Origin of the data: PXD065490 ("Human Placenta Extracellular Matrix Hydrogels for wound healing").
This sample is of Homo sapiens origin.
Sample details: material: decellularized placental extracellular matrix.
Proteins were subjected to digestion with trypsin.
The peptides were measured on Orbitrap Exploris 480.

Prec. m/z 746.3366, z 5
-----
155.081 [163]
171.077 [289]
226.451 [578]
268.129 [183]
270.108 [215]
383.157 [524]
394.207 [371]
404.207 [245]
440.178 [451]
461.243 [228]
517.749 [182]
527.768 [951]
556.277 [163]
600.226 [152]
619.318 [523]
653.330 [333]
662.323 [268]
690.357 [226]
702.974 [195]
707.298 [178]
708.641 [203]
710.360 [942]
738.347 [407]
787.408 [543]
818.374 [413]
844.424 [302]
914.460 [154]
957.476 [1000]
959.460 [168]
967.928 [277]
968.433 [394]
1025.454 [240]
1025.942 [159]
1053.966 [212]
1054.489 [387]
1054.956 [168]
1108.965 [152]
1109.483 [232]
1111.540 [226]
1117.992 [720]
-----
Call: unidentified
Neutral mass: 3726.647 Da